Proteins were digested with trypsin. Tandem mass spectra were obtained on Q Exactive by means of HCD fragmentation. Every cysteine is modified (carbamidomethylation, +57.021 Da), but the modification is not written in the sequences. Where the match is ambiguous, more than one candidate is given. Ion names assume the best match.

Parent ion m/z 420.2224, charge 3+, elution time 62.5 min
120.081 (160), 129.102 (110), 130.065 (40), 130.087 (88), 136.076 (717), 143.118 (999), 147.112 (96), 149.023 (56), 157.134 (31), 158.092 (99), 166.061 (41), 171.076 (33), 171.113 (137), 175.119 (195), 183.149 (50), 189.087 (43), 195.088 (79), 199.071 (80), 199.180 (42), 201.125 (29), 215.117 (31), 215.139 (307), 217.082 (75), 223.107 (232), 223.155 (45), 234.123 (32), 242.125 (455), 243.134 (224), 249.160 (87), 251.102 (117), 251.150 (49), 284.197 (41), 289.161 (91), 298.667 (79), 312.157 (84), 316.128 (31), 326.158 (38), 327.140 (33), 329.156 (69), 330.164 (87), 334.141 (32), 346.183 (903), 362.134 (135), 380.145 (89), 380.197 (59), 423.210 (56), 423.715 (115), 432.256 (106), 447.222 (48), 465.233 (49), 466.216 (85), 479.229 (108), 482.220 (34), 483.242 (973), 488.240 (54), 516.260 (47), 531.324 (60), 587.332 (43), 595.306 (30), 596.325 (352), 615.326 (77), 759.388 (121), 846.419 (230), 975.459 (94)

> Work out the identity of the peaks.
136.076 -> imm Y; 143.118 -> a2; 158.092 -> y1-17; 171.113 -> b2; 175.119 -> y1; 189.087 -> internal ES-28; 195.088 -> internal HG; 199.071 -> internal ES-18; 215.117 -> y2-17; 215.139 -> internal IE-28; 217.082 -> internal ES; 223.107 -> internal SY-28; 223.155 -> internal IH-28; 242.125 -> y5^2; 243.134 -> internal IE; 251.102 -> internal SY; 251.150 -> internal IH; 284.197 -> b3; 289.161 -> y3; 298.667 -> y6^2; 312.157 -> internal IES-18; 329.156 -> y4-17; 330.164 -> internal IES; 346.183 -> y4; 362.134 -> internal ESY-18; 380.145 -> internal ESY; 380.197 -> y7^2; 423.715 -> y8^2; 466.216 -> y5-17; 479.229 -> y9-18^2; 483.242 -> y5; 488.240 -> y9^2; 596.325 -> y6; 759.388 -> y7; 846.419 -> y8; 975.459 -> y9

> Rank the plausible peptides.
GLIESYIHGGGR (prob. 0.99)

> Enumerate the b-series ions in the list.
b2 and b3.